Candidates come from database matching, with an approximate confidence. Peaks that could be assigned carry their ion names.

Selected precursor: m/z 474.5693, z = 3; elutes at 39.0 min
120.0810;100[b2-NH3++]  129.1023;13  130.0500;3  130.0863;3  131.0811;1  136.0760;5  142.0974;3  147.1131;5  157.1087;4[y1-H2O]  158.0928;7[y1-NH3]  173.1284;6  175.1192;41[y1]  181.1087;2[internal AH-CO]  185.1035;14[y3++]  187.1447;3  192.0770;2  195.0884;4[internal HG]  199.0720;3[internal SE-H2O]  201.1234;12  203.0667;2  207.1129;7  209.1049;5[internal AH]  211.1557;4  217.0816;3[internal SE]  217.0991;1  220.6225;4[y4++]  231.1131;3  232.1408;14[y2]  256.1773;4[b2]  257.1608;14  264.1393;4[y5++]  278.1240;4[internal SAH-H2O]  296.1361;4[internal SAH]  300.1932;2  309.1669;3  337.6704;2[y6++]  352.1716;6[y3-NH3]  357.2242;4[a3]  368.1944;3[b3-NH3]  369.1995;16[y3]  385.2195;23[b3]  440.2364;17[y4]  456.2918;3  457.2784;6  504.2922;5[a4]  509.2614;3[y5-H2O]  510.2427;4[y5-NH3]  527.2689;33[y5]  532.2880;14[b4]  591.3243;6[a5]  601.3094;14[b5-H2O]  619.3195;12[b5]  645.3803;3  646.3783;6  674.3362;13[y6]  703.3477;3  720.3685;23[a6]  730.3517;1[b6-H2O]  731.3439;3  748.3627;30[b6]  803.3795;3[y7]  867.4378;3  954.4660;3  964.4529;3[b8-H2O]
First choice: RVEFSEFSAHGR - very strong
Modifications: none
Precursor error: +0.9 ppm
Explained intensity: 79%
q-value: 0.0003
Organism: Treponema denticola
Order not fixed by the main ion series: R1-V2

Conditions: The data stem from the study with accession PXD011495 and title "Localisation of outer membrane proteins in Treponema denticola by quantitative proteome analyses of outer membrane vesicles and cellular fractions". Taxonomy: Treponema denticola ATCC 35405. Label-free proteomics of Treponema denticola outer membrane vesicles and cellular fractions to localise outer membrane proteins and lipoproteins. Whole cell samples are compared with other fractions across replicates. Conditions of this sample: strain: ATCC 35405. enzyme=trypsin. MS instrument: Q Exactive | fragmentation: HCD.